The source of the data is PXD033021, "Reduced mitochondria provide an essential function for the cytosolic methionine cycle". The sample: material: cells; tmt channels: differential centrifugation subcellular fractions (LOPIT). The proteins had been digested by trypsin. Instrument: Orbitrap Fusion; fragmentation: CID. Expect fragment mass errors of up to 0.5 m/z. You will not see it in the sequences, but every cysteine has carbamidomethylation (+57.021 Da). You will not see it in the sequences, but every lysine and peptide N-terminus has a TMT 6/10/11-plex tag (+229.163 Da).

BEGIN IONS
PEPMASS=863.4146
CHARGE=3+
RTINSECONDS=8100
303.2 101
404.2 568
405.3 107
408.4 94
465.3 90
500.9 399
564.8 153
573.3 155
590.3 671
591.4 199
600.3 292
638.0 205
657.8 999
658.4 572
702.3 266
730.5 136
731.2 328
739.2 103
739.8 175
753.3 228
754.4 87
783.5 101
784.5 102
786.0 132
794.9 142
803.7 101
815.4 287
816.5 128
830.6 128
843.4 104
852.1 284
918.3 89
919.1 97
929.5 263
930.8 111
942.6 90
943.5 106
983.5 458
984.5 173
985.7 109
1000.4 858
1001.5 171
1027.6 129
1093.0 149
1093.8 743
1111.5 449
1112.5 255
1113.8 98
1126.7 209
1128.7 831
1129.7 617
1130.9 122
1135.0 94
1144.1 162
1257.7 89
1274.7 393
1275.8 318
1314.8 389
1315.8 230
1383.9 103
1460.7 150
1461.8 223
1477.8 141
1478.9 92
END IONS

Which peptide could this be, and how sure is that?
* TLEELNAQWYQDDYWTQR, probability 0.99

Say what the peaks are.
y_2 (303.2), y_3 (404.2), y_3 M+1 (405.3), b_5++ (408.4), b_7++ (500.9), b_3 or y_4-NH3 (573.3), y_4 (590.3), y_4 M+1 (591.4), y_9++ (638.0), b_9++ (657.8), b_4 (702.3), y_10++ (731.2), y_5 (753.3), y_5 M+1 (754.4), y_11-H2O++ (786.0), b_11++ (803.7), b_5 (815.4), b_5 M+1 (816.5), y_12++ (830.6), b_12-H2O++ (852.1), b_13++ (918.3), b_6 (929.5), y_7 (983.5), y_7 M+1 (984.5), b_15++ (1093.0), y_8 (1111.5), y_8 M+1 (1112.5), b_8 (1128.7), y_9 (1274.7), y_9 M+1 (1275.8), b_9 (1314.8), b_9 M+1 (1315.8), y_10 (1460.7), b_10 (1477.8), b_10 M+1 (1478.9)

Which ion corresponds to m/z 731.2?
m/z 731.2, ion y_10++, the last 10 residues (WYQDDYWTQR), charge 2+.